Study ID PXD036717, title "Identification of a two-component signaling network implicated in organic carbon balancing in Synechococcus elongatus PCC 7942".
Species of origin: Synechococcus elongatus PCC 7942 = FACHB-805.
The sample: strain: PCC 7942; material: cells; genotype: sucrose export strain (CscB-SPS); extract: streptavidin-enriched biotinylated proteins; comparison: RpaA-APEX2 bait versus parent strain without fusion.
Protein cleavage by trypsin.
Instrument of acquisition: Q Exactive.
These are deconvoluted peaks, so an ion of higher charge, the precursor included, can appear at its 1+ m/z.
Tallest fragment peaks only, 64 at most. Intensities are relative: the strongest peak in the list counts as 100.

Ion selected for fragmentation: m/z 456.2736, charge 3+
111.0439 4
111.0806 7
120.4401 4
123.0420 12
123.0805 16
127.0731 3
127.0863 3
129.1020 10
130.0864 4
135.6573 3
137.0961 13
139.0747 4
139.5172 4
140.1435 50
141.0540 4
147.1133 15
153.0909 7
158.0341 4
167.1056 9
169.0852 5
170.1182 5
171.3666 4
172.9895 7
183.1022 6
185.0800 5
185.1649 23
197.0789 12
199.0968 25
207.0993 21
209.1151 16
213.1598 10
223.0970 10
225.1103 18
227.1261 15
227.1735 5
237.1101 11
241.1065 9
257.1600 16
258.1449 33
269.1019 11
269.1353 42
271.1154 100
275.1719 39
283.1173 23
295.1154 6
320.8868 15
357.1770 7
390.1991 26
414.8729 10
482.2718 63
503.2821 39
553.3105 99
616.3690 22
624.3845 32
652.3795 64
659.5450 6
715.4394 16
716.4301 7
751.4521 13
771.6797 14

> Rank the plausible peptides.
RLPDAVVIIDQK
ID confidence: 99%

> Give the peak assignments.
147.1133 y1 | 275.1719 y2 | 390.1991 y3 | 503.2821 y4 | 616.3690 y5 | 715.4394 y6 | 482.2718 b4 | 553.3105 b5 | 652.3795 b6 | 751.4521 b7 | 129.1020 y1-H2O | 130.0864 y1-NH3 | 257.1600 y2-H2O | 258.1449 y2-NH3 | 127.0863 b2-NH3^2 | 624.3845 a6 | 185.1649 internal VI-CO | 213.1598 internal VI | 357.1770 internal IDQ

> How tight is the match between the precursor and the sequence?
The error is +0.7 ppm relative to the theoretical m/z of 456.2733.

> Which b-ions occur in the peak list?
b4, b5, b6 and b7.

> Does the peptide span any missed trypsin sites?
After R1; 1 in total.